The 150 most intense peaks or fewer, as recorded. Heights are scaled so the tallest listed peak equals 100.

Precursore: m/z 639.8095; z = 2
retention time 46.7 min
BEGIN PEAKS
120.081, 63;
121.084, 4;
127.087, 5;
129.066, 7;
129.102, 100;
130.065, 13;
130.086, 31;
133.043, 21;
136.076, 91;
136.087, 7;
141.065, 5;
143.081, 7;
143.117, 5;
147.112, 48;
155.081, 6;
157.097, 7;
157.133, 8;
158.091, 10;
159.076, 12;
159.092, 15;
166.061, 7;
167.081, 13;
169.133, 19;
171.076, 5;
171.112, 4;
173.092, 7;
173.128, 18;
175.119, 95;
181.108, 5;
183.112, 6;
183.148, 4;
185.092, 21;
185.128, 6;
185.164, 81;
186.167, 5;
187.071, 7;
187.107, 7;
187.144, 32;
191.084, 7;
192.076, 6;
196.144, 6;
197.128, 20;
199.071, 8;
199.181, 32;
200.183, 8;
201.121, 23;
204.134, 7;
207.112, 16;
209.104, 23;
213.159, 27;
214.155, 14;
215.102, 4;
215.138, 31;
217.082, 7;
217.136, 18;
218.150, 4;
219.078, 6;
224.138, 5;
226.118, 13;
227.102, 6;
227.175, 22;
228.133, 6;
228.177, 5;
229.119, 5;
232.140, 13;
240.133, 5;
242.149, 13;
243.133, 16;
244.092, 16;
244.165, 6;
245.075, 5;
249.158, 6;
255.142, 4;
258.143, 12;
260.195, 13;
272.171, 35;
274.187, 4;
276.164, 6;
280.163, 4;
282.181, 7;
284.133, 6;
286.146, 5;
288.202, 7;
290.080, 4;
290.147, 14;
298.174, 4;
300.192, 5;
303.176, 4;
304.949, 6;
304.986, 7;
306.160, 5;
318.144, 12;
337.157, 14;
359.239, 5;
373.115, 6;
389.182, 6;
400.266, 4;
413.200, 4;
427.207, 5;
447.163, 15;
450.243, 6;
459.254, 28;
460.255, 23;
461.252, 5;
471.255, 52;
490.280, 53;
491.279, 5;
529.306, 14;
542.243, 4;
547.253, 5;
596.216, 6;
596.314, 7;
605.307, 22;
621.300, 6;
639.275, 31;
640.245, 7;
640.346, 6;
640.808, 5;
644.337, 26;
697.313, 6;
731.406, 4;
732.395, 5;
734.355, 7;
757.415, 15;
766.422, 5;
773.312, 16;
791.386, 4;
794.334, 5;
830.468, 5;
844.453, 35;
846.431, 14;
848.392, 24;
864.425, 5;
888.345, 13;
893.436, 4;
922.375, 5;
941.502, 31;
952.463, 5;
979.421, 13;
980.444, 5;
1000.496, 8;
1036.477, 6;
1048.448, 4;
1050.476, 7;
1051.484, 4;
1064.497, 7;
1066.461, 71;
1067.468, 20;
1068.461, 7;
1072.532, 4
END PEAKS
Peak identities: 158.091 (y1-NH3+), 175.119 (y1+), 185.164 (a2+), 186.167 (a2+ isotope), 213.159 (b2+), 282.181 (b3-H2O+), 288.202 (y2+), 300.192 (b3+), 359.239 (y3+), 490.280 (y4+), 491.279 (y4+ isotope), 605.307 (y5+), 734.355 (y6+), 848.392 (y7+), 1048.448 (y9-H2O+), 1066.461 (y9+), 1067.468 (y9+ isotope)
Top candidate: IVSMNEN[Deamidated]MALR
How sure: very strong, 99%
Mods: deamidation on N7
Theoretical neutral mass: 1277.6108 Da
Matched intensity: 21%
Bond coverage: 9 of 10
From protein: Phosphatidate cytidylyltransferase, mitochondrial (Tamm41, Q3TUH1)
Organism: Mus musculus
Observed mass: 1277.604 Da

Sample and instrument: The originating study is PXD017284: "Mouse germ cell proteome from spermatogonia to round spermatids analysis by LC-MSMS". The sample is from Mus musculus. The sample: material: male germ cells; time: round spermatids; fraction: fraction 1. The digest was prepared with trypsin. MS2 spectra: HCD, acquired on Q Exactive HF.